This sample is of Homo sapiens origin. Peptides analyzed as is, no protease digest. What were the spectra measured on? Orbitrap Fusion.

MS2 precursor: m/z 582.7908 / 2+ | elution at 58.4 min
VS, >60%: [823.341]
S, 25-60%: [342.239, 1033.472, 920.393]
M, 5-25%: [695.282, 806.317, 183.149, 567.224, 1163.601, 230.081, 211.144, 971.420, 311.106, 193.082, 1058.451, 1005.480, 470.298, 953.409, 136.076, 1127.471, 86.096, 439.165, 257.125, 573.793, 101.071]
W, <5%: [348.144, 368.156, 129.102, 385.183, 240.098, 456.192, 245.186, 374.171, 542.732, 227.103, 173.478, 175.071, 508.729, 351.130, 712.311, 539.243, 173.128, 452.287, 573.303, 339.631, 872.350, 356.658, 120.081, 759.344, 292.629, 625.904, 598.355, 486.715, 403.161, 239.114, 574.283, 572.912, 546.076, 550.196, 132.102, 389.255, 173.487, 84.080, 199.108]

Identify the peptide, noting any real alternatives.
{"YM(ox)QQQQPLL": "firm"}

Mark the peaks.
| m/z | ion |
|---|---|
| 86.096 | imm L/I |
| 101.071 | imm Q |
| 132.102 | y1 |
| 136.076 | imm Y |
| 183.149 | PL-28 internal |
| 211.144 | PL internal |
| 245.186 | y2 |
| 257.125 | QQ internal |
| 311.106 | b2 |
| 342.239 | y3 |
| 385.183 | QQQ internal |
| 439.165 | b3 |
| 452.287 | y4-18 |
| 470.298 | y4 |
| 550.196 | b4-17 |
| 567.224 | b4 |
| 598.355 | y5 |
| 695.282 | b5 |
| 759.344 | b6-64 |
| 806.317 | b6-17 |
| 823.341 | b6 |
| 920.393 | b7 |
| 1005.480 | a8 |
| 1033.472 | b8 |

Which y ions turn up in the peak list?
y1, y2, y3, y4 and y5.

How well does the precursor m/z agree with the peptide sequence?
From the calculated m/z, 582.7895, an error of +2.2 ppm follows.

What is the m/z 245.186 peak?
m/z 245.186, ion y2, the last 2 residues (LL), charge 1+.

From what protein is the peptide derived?
Mitochondrial import receptor subunit TOM70 (TOMM70, O94826), residues 377 to 385.